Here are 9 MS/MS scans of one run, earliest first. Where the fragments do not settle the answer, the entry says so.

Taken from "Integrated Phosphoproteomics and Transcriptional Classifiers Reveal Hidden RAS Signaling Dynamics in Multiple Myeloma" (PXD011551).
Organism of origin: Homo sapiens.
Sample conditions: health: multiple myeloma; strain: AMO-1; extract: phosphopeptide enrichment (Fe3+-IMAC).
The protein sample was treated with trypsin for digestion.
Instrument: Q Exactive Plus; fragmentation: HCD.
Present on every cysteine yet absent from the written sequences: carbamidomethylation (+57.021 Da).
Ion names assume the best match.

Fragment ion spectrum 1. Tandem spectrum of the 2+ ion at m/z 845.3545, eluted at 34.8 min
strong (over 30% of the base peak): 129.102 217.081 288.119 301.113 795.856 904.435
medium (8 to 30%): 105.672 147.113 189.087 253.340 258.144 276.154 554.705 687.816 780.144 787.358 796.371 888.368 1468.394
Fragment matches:
129.102: y1-H2O
147.113: y1
189.087: a2
217.081: b2
258.144: y2-H2O
276.154: y2
288.119: b3
301.113: int AND
888.368: b9
904.435: y8-H3PO4
Interpretation: SEANDAVNSS[Phospho]TKEEK with an M+1 precursor
P(correct): 0.35
Other candidates: SEANDAVNS[Phospho]STKEEK with an M+1 precursor (0.30); SEANDAVNSST[Phospho]KEEK with an M+1 precursor (0.25)
Positional isomers that this scan does not fully resolve.
From protein: Protein CASC3 (CASC3, O15234)
Position in protein: 117-131

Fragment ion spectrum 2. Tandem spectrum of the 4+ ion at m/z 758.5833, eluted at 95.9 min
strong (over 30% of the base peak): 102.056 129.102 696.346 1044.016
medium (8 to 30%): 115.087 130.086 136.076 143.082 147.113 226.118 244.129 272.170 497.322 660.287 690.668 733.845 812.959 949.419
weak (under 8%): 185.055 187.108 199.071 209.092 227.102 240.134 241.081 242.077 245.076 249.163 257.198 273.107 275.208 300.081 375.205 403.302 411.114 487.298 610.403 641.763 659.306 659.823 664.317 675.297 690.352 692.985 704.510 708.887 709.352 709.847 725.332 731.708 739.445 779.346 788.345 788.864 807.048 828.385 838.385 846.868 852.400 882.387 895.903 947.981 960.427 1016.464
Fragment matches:
102.056: imm E
249.163: y4++
272.170: y2
497.322: y4
610.403: y5
659.306: y23++++
696.346: y18+++
739.445: y6
1044.016: y18++
Interpretation: IS[Phospho]DSESEDPPRHQASDSENEELPKPR with an M+2 precursor
P(correct): 0.25
Other candidates: ISDS[Phospho]ESEDPPRHQASDSENEELPKPR with an M+2 precursor (0.20); ISDSES[Phospho]EDPPRHQASDSENEELPKPR with an M+2 precursor (0.15); another sequence or form (0.40)
Positional isomers that this scan does not fully resolve.

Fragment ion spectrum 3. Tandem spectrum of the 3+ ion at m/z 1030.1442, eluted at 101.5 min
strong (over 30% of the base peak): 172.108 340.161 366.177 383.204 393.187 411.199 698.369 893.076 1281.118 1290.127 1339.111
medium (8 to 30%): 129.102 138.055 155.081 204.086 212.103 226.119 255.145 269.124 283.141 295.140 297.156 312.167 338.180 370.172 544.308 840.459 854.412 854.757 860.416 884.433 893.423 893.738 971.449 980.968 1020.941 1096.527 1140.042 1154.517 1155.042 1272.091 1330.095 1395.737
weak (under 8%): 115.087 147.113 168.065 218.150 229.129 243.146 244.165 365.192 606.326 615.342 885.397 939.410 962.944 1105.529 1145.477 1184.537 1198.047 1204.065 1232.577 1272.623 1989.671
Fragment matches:
129.102: y1-H2O
147.113: y1
155.081: int GP
212.103: b3
218.150: y2
226.119: int PGA
269.124: b4
283.141: int GPGA
297.156: int PGAA
312.167: a5
340.161: b5
370.172: int PGGAS
383.204: a6
393.187: b6-H2O
411.199: b6
544.308: y6
606.326: y14++
615.342: y7
698.369: y16++
840.459: y10
1198.047: y27++
1272.091: b32-H3PO4++
1290.127: y31-H3PO4++
1330.095: y31-H2O++
1339.111: y31++
1395.737: y16
Interpretation: GGPGAAPGGASPASSSSAASS[Phospho]PSSGRAPGAAPSAAAK with an M+1 precursor
P(correct): 0.40
Other candidates: GGPGAAPGGASPASSSSAAS[Phospho]SPSSGRAPGAAPSAAAK with an M+1 precursor (0.10); GGPGAAPGGASPAS[Phospho]SSSAASSPSSGRAPGAAPSAAAK with an M+1 precursor (0.10); GGPGAAPGGASPASSSS[Phospho]AASSPSSGRAPGAAPSAAAK with an M+1 precursor (0.10); another sequence or form (0.30)
Positional isomers that this scan does not fully resolve.

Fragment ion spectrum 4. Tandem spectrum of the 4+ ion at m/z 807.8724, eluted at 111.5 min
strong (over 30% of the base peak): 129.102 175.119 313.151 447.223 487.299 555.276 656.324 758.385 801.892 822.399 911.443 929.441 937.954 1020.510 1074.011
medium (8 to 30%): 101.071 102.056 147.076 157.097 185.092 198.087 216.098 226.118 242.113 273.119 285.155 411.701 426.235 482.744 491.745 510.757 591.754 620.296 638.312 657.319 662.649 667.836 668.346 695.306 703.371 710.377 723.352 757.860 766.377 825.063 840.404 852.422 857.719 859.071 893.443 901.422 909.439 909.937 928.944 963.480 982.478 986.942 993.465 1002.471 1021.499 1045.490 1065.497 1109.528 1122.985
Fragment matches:
101.071: imm Q
102.056: imm E
157.097: a2
175.119: y1
185.092: b2
198.087: int SQ-H2O
216.098: int SQ
226.118: int PGA
242.113: b3
273.119: int GSQ
285.155: a4
313.151: b4
426.235: b5
487.299: y4
510.757: y9++
555.276: b6
638.312: b7-H2O
656.324: b7
667.836: y12++
703.371: y6
723.352: y13-NH3++
766.377: y14-H3PO4++
801.892: y15-H3PO4++
822.399: b9-H2O
840.404: b9
852.422: y16-H3PO4++
857.719: y25+++
893.443: b10-H2O
901.422: y16++
909.439: y17-H3PO4++
909.937: y17-H3PO4++ isotope
911.443: b10
937.954: y18-H3PO4++
963.480: y8
982.478: b11
986.942: y18++
1020.510: y9
1021.499: b12-H2O
1045.490: y20-H3PO4++
1074.011: y21-H3PO4++
1109.528: y22-H3PO4++
1122.985: y21++
Interpretation: SPGALETPSAAGSQGNTAS[Phospho]QGKEGPYSEPSKR with an M+2 precursor
P(correct): 0.95
Other candidates: PSGALETPSAAGSQGNTAS[Phospho]QGKEGPYSEPSKR with an M+2 precursor (0.05)
The peaks leave doubt about the order of one residue pair.
From protein: PALM2-AKAP2 fusion protein (PALM2AKAP2, Q9Y2D5)
Position in protein: 624-655

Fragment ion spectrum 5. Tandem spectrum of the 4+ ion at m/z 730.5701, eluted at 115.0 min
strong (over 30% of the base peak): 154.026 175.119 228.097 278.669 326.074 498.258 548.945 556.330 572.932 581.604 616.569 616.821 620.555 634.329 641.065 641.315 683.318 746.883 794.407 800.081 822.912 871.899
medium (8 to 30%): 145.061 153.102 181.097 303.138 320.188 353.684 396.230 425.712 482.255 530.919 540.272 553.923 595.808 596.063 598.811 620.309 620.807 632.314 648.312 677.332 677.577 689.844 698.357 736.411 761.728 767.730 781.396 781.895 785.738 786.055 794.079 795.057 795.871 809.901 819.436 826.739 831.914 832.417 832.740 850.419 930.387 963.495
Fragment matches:
145.061: b2
175.119: y1
228.097: b3-H3PO4
278.669: y4++
320.188: y5-H3PO4++
326.074: b3
353.684: b7-H3PO4++
425.712: b9-H3PO4++
482.255: b10-H3PO4++
530.919: y13+++
556.330: y4
598.811: y10-H3PO4++
634.329: y11-H3PO4++
683.318: y11++
698.357: y12-H3PO4++
746.883: y13-H3PO4++
795.871: y13++
850.419: b9-H3PO4
930.387: b9-H2O
963.495: b10-H3PO4
Interpretation: SGT[Phospho]PPRQGSITS[Phospho]PQANEQSVT[Phospho]PQRR
P(correct): 0.70
Other candidates: SGT[Phospho]PPRQGSITS[Phospho]PQANEQS[Phospho]VTPQRR (0.10); S[Phospho]GTPPRQGSITS[Phospho]PQANEQSVT[Phospho]PQRR (0.10)
Positional isomers that this scan does not fully resolve.
From protein: Serine/arginine repetitive matrix protein 2 (SRRM2, Q9UQ35)
Position in protein: 846-870

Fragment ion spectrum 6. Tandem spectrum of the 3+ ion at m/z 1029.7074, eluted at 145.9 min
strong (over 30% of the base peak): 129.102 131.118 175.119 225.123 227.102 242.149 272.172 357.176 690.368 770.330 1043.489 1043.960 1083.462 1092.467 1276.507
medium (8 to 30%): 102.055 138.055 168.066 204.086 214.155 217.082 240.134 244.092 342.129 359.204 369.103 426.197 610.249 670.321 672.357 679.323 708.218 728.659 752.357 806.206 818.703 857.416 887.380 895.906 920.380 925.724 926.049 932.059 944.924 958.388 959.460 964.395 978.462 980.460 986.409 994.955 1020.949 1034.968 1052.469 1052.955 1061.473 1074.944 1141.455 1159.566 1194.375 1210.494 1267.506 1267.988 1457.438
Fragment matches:
102.055: imm E
175.119: y1
214.155: a2
217.082: int SE
225.123: b2-NH3
242.149: b2
244.092: int QD
272.172: y2
357.176: b3
359.204: y3
426.197: b4-H3PO4
670.321: y12-H2O++
672.357: y6-H2O
679.323: y12++
690.368: y6
708.218: b6-H3PO4
806.206: b6
944.924: y17++
1092.467: y20-H3PO4++
1141.455: y20++
Interpretation: LQDS[Phospho]S[Phospho]DPDT[Phospho]GSEEEGSSRLS[Phospho]PPHSPR
P(correct): 0.35
Other candidates: LQDS[Phospho]S[Phospho]DPDTGS[Phospho]EEEGSSRLS[Phospho]PPHSPR (0.15); LQDS[Phospho]S[Phospho]DPDTGSEEEGS[Phospho]SRLS[Phospho]PPHSPR (0.10); LQDS[Phospho]S[Phospho]DPDTGSEEEGSS[Phospho]RLS[Phospho]PPHSPR (0.10); another sequence or form (0.30)
Positional isomers that this scan does not fully resolve.

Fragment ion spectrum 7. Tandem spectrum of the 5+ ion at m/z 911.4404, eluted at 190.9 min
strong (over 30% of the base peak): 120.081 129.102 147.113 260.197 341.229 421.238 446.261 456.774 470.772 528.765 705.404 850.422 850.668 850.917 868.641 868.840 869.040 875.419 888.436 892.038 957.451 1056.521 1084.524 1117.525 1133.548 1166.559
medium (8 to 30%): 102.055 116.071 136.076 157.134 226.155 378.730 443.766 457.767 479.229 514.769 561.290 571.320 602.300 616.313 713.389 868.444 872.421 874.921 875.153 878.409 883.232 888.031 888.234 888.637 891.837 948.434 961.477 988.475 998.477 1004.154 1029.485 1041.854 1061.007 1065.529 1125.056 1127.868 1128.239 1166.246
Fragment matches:
102.055: imm E
120.081: imm F
129.102: y1-H2O
136.076: imm Y
147.113: y1
157.134: a2
260.197: y2
341.229: b3
446.261: y4
479.229: b9++
528.765: b10++
561.290: y5
602.300: b11++
705.404: b7-H3PO4
948.434: y16-H3PO4++
957.451: b9
1056.521: b10
1061.007: y18-H3PO4++
1125.056: y19-H3PO4++
Interpretation: ALRPPTS[Phospho]PGVFGALQNFKEDKPKPVRDEYEYVS[Phospho]DDGELK with an M+1 precursor
P(correct): 0.75
Other candidates: ALRPPT[Phospho]SPGVFGALQNFKEDKPKPVRDEYEYVS[Phospho]DDGELK with an M+1 precursor (0.15)
Positional isomers that this scan does not fully resolve.
From protein: Lysine-specific demethylase PHF2 (PHF2, O75151)
Position in protein: 649-687

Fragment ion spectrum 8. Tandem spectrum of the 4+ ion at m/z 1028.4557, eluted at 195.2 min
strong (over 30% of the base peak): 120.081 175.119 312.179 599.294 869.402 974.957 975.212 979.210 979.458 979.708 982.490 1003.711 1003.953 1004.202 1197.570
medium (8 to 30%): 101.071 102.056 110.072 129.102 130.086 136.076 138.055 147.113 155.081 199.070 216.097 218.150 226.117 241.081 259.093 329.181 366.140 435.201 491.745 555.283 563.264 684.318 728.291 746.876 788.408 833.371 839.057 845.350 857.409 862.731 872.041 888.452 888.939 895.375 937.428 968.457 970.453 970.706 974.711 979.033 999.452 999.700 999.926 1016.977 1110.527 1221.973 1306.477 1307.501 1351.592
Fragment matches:
101.071: imm Q
102.056: imm E
110.072: imm H
175.119: y1
312.179: y2
329.181: int LSQ
435.201: y7++
491.745: y8++
555.283: y4
563.264: b15+++
599.294: y10++
684.318: y5
746.876: b14-H3PO4++
869.402: y7
872.041: b22+++
888.452: b16-H3PO4++
937.428: b16++
982.490: y8
1003.711: precursor-H3PO4++++
1003.953: precursor-H3PO4++++ isotope
1004.202: precursor-H3PO4++++ 2nd isotope
1016.977: b18-H3PO4++
1110.527: y9
1197.570: y10
1351.592: b24-H3PO4++
Interpretation: S[Phospho]ASQDRLEEVAAPRPWPCS[Phospho]TSQDALSQLGQEGWHR with an M+1 precursor
P(correct): 0.20
Other candidates: S[Phospho]ASQDRLEEVAAPRPWPCSTS[Phospho]QDALSQLGQEGWHR with an M+1 precursor (0.20); SAS[Phospho]QDRLEEVAAPRPWPCS[Phospho]TSQDALSQLGQEGWHR with an M+1 precursor (0.15); SAS[Phospho]QDRLEEVAAPRPWPCSTS[Phospho]QDALSQLGQEGWHR with an M+1 precursor (0.15); another sequence or form (0.30)
Positional isomers that this scan does not fully resolve.

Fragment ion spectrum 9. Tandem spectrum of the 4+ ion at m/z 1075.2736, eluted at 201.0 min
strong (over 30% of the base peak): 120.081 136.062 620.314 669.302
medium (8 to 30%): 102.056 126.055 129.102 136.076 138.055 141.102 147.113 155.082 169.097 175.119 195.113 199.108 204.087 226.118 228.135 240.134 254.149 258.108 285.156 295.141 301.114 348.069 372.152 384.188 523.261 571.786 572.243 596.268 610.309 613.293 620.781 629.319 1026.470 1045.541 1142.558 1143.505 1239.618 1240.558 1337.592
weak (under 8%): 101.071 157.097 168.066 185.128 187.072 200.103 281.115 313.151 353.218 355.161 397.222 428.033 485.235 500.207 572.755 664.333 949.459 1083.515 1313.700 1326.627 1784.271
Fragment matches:
101.071: imm Q
102.056: imm E
120.081: imm F
175.119: y1
187.072: int GE
195.113: int PP
199.108: int TP
200.103: int AQ
226.118: int QP
228.135: b2
258.108: int GEA
285.156: b3
301.114: int NGE
372.152: int NGEA
397.222: int PWL
485.235: b5
523.261: y10-H3PO4++
571.786: y11-H3PO4++
572.243: y10++
596.268: b6-NH3
610.309: y5
613.293: b6
620.314: y12-H3PO4++
620.781: y11++
669.302: y12++
1142.558: y11-H3PO4
1143.505: y10
1239.618: y12-H3PO4
1240.558: y11
1337.592: y12
Interpretation: INGEAQPWLSTSTEGLKIPMTPTSSFVSPPPPTAS[Phospho]PHSNR with an M+1 precursor
P(correct): 0.50
Other candidates: INGEAQPWLSTSTEGLKIPMTPTSSFVSPPPPT[Phospho]ASPHSNR with an M+1 precursor (0.05); another sequence or form (0.45)
Positional isomers that this scan does not fully resolve.